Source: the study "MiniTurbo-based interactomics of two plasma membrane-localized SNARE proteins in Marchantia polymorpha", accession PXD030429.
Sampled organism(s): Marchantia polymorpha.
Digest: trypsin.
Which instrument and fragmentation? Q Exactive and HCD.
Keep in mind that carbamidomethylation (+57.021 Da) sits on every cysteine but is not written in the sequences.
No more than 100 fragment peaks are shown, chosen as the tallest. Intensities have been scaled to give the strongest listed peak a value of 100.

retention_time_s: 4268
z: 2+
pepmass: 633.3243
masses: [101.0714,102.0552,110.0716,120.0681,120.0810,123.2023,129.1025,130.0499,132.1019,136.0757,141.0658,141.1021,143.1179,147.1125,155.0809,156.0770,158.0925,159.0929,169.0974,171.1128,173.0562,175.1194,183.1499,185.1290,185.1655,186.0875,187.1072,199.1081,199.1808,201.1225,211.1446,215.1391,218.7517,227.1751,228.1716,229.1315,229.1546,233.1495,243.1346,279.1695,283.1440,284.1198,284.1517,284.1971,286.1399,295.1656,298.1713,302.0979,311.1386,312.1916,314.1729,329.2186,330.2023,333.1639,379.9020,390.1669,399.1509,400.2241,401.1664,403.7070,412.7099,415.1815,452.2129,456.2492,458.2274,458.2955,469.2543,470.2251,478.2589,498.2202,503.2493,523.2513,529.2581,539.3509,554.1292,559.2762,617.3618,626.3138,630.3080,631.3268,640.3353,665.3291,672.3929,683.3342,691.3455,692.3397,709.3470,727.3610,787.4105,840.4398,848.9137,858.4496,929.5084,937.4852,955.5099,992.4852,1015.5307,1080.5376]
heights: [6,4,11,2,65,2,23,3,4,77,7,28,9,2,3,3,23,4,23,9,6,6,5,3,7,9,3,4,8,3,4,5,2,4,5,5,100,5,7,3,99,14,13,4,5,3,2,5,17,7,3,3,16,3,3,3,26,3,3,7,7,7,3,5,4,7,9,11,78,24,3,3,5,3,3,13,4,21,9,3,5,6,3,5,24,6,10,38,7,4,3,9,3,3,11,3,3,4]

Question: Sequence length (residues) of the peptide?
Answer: A total of 11 residues.

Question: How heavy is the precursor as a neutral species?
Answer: By the relation M = (m/z − 1.00728) × 2, M is 1264.634 Da.

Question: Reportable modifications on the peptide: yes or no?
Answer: Modifications to report: none.

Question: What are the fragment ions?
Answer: 132.1019 [y1] | 229.1546 [y2] | 330.2023 [y3] | 458.2955 [y4] | 672.3929 [y6] | 858.4496 [y8] | 955.5099 [y9] | 478.2589 [y9++] | 311.1386 [b2] | 211.1446 [y2-H2O] | 312.1916 [y3-H2O] | 539.3509 [y5-H2O] | 840.4398 [y8-H2O] | 469.2543 [y9-H2O++] | 283.1440 [a2] | 141.1021 [internal PA-CO] | 169.0974 [internal PA] | 171.1128 [internal TP-CO] | 199.1081 [internal TP] | 228.1716 [internal VK] | 302.0979 [internal ADD] | 329.2186 [internal VKT] | 399.1509 [internal PADD] | 401.1664 [internal ADDV] | 458.2274 [internal DDVK] | 498.2202 [internal PADDV] | 626.3138 [internal PADDVK] | 120.0810 [imm F] | 136.0757 [imm Y]

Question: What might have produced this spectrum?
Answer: FYPADDVKTPL
Confidence: 99%

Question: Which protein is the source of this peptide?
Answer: Large ribosomal subunit protein uL6 N-terminal domain-containing protein (AXG93_4421s1160, A0A176WI35), residues 64 to 74.

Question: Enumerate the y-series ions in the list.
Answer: y1, y2, y3, y4, y6, y8 and y9.

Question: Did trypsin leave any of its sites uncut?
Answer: 1, namely after K8.

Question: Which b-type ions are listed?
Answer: b2.